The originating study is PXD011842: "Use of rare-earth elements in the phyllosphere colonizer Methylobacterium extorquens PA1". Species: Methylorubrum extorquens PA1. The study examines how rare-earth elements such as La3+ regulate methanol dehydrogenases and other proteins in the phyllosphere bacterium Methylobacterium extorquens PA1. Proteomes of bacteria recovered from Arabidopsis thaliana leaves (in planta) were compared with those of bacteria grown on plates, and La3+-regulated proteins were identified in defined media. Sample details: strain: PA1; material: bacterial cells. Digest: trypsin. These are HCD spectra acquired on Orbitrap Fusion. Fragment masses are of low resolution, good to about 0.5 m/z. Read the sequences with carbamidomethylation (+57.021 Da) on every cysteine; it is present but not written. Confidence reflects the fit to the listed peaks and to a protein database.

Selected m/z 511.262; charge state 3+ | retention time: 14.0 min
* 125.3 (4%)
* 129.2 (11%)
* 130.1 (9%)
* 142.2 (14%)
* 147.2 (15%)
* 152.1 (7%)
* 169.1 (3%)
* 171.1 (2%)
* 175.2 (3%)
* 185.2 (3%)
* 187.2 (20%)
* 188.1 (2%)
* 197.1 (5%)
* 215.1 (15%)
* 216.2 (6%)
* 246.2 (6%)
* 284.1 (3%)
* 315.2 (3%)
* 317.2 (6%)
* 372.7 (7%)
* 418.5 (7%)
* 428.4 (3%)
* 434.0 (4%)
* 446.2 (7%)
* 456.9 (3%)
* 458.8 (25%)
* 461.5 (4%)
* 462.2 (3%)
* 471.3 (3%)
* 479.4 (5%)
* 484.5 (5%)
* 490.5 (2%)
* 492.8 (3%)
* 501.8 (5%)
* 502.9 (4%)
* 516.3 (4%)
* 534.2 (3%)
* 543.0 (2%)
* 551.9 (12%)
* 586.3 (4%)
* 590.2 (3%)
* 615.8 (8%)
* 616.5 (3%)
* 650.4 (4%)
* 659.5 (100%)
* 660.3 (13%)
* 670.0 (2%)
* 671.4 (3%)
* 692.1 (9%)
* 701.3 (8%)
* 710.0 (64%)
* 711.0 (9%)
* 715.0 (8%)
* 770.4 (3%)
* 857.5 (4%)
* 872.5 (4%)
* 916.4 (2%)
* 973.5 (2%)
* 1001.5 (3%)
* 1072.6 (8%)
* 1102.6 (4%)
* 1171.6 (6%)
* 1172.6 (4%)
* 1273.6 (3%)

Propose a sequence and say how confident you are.
LTSQADARQDEAVK (very high)

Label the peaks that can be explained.
  659.5 y(12)++
  710.0 y(13)++
  458.8 y(8)++
  187.2 a(2)
  215.1 b(2)
  147.2 y(1)
  551.9 y(10)++
  129.2 y(1)-H2O
  701.3 y(13)-NH3++ or y(13)-H2O++
  615.8 y(11)++
  446.2 y(4)
  317.2 y(3)
  246.2 y(2)
  197.1 b(2)-H2O
  1102.6 y(10)
  516.3 y(9)++
  284.1 b(3)-H2O
  916.4 y(8)

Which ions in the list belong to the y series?
y1, y2, y3, y4, y8, y9, y10, y11, y12 and y13.

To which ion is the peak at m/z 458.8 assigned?
The peak at m/z 458.8 is assigned to y(8)++, which represents the last 8 residues (ARQDEAVK), charge 2+.

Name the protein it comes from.
Transaldolase (tal, A0AAX3WE21), residues 688 to 701.